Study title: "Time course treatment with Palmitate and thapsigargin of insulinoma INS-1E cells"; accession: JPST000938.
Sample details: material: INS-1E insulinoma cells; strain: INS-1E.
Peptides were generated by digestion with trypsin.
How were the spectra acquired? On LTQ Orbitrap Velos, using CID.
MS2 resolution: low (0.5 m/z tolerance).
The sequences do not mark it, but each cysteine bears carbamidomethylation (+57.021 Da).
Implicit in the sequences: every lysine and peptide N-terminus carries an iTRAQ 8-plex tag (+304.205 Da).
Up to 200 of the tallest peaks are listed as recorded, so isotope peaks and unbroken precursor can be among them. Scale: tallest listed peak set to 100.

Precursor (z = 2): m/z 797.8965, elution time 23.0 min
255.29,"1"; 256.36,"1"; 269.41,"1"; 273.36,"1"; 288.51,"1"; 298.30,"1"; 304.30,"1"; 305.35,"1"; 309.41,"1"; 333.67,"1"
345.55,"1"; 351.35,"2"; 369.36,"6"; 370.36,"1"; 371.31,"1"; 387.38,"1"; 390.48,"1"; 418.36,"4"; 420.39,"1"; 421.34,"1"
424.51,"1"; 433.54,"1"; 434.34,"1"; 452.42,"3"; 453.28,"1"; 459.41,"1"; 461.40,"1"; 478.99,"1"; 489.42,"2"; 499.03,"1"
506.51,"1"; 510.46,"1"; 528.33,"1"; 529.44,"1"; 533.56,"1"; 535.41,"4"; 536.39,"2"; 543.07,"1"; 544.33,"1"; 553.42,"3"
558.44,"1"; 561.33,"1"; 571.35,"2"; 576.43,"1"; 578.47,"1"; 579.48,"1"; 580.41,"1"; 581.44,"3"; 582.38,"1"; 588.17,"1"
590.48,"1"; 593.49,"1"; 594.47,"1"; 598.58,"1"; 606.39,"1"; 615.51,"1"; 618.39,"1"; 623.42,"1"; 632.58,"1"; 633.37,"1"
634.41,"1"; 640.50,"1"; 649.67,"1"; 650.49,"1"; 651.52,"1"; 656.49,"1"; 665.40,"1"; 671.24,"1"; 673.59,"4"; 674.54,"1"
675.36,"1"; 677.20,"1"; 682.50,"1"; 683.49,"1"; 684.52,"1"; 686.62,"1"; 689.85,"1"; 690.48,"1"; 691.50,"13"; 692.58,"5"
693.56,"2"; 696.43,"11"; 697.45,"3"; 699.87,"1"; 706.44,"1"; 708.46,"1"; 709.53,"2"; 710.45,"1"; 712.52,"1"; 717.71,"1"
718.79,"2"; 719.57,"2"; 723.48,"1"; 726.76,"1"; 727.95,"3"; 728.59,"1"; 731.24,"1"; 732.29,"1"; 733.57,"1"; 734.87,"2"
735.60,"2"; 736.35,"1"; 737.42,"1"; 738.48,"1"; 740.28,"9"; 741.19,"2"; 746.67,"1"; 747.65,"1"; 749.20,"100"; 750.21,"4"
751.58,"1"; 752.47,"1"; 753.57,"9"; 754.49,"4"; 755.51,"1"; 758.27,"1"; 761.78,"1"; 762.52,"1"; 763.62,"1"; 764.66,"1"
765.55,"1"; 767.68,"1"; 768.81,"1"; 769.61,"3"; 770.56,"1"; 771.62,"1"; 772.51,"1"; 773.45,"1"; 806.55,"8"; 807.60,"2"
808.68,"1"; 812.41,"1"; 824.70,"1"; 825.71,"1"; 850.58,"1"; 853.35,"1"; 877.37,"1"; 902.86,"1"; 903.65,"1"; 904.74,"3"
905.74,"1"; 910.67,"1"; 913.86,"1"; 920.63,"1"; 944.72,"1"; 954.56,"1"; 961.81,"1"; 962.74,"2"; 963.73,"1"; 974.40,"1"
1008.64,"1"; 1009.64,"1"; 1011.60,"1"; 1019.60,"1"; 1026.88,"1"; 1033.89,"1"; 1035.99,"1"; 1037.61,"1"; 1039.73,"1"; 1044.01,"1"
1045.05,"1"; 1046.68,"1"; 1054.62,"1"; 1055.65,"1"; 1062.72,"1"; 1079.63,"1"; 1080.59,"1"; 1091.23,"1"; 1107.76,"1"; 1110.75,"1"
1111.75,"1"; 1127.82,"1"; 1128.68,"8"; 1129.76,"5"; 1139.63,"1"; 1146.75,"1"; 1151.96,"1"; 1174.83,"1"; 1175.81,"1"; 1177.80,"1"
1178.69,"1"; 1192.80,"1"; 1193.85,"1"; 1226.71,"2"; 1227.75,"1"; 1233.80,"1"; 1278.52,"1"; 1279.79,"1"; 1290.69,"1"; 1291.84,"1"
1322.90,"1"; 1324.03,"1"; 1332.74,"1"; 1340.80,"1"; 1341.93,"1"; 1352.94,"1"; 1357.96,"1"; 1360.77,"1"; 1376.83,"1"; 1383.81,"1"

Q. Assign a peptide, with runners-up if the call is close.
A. LASDDRPS(ph)PPR
Match probability: 98%

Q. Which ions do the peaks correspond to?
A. precursor-H3PO4++ = 749.20, b4 or y6-H3PO4 = 691.50, b8-H3PO4 = 1128.68, y3 = 369.36, b8-H3PO4 isotope = 1129.76, b1 = 418.36, y5-H3PO4 = 535.41, b4-H2O = 673.59, b2 = 489.42, y5-H3PO4 isotope = 536.39, y3 isotope = 370.36, b4-H2O isotope = 674.54

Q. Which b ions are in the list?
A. b1 and b2.

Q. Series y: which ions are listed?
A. y3.

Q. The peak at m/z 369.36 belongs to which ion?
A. m/z 369.36, ion y3, the last 3 residues (PPR), charge 1+.

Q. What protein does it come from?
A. RNA-binding protein 10 (Rbm10, P70501, Rattus norvegicus), residues 638 to 648.